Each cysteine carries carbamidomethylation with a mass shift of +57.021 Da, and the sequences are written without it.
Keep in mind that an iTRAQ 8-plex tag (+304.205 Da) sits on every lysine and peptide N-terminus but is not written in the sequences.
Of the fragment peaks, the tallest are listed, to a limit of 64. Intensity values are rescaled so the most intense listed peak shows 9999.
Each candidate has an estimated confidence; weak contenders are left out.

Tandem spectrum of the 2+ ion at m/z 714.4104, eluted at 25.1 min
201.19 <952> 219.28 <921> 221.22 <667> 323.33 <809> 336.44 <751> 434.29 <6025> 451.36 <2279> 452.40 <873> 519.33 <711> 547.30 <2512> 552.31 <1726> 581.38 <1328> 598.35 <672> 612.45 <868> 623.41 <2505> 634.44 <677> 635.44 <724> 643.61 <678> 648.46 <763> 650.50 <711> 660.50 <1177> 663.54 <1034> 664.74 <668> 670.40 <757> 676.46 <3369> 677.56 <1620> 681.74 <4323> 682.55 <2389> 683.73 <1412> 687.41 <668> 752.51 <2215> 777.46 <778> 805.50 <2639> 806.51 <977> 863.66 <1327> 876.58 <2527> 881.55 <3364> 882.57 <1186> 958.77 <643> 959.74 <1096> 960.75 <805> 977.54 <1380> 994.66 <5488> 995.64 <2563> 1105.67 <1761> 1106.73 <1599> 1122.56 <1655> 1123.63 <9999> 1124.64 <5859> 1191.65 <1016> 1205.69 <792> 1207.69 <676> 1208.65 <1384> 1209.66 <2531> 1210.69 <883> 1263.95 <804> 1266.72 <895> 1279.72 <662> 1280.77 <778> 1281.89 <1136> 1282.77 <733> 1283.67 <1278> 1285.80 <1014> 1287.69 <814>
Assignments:
ion	m/z
y1	451.36
y2	552.31
y3	623.41
y4	752.51
y5	881.55
y6	994.66
b1	434.29
b2	547.30
b3	676.46
b4	805.50
b5	876.58
b6	977.54
a2	519.33
a3	648.46
a4	777.46
y1 iso1	452.40
b3 iso1	677.56
b4 iso1	806.51
y5 iso1	882.57
y6 iso1	995.64
Possible identities:
  ELEEATK (likely, 80%)
  EIEEATK (unlikely, 20%)

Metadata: This one is from Rattus rattus. Experimental condition: material: INS-1E insulinoma cells; strain: INS-1E. Proteolysis: trypsin. Mass spectrometer: LTQ Orbitrap Velos. Fragmentation method: CID. Fragment m/z values are accurate only to about 0.5.